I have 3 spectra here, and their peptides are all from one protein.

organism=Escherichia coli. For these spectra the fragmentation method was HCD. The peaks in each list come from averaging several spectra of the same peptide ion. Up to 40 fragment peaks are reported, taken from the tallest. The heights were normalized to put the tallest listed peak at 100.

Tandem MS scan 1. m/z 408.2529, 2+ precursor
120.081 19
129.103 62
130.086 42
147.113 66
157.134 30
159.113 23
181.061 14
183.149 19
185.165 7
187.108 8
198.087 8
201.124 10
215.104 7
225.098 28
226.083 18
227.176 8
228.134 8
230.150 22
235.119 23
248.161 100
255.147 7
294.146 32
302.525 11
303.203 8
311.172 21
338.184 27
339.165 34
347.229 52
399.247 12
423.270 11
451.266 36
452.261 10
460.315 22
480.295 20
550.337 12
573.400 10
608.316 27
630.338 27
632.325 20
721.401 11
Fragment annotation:
| m/z | ion |
|---|---|
| 248.161 | y2 |
| 147.113 | y1 |
| 129.103 | y1-H2O |
| 347.229 | y3 |
| 130.086 | y1-NH3 |
| 451.266 | b4-H2O |
| 339.165 | b3-NH3 |
| 225.098 | b2-H2O |
| 338.184 | b3-H2O |
| 460.315 | y4 |
| 230.150 | y2-H2O |
| 226.083 | b2-NH3 |
| 399.247 | prec-H2O++ |
| 550.337 | b5-H2O |
| 573.400 | y5 |
| 452.261 | b4-H2O isotope |
| 201.124 | internal VT |
| 227.176 | internal LL |
| 228.134 | internal NL |
Best match: QNLLVTK 99%

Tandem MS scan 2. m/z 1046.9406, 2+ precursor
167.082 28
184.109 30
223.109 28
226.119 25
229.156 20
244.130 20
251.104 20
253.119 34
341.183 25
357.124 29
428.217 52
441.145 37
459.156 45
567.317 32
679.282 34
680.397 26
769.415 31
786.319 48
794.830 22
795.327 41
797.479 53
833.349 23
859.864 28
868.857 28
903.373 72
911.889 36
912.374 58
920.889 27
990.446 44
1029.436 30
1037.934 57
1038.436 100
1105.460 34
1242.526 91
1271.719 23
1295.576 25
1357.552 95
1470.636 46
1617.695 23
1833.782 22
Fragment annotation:
| m/z | ion |
|---|---|
| 1038.436 | prec-NH3++ |
| 1357.552 | y11 |
| 1242.526 | y10 |
| 912.374 | b15-NH3++ |
| 1037.934 | prec-H2O++ |
| 1470.636 | y12 |
| 459.156 | b4-NH3 |
| 990.446 | y8 |
| 795.327 | b13-NH3++ |
| 911.889 | b15-H2O++ |
| 679.282 | y11++ |
| 253.119 | y2 |
| 1105.460 | y9 |
| 357.124 | b3-H2O |
| 223.109 | internal SY-CO |
| 868.857 | b14-NH3++ |
| 920.889 | b15++ |
| 833.349 | b7-H2O |
| 1617.695 | y13 |
| 794.830 | b13-H2O++ |
| 1833.782 | y15 |
| 251.104 | internal SY |
Best match: QMDTFIDHDRDMTFSYA 99%

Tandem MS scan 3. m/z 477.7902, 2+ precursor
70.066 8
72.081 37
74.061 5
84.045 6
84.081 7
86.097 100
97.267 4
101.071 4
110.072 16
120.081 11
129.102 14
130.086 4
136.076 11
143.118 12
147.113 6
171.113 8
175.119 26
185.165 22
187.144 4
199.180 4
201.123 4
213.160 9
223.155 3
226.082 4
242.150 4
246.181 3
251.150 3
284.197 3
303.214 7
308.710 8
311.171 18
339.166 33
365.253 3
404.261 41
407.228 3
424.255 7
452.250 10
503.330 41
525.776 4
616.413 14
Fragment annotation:
| m/z | ion |
|---|---|
| 86.097 | immonium L/I |
| 404.261 | y3 |
| 503.330 | y4 |
| 72.081 | immonium V |
| 339.166 | b3 |
| 175.119 | y1 |
| 185.165 | internal LV-CO |
| 311.171 | a3 |
| 616.413 | y5 |
| 452.250 | b4 |
| 213.160 | internal LV |
| 308.710 | y5++ |
| 84.081 | immonium K-NH3 |
| 424.255 | a4 |
| 303.214 | y2 |
| 84.045 | a1 |
| 74.061 | immonium T |
| 226.082 | b2 |
| 201.123 | internal VT |
| 365.253 | y6++ |
Best match: Q[-17.0265]NLLVTKR 99%

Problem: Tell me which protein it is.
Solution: Ribonucleoside-diphosphate reductase 1 subunit alpha (nrdA, P00452).

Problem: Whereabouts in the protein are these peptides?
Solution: QNLLVTK (3-9), QNLLVTKR (3-10), QMDTFIDHDRDMTFSYA (130-146).

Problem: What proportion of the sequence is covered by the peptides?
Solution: Out of 761 residues, 25; that is 3%.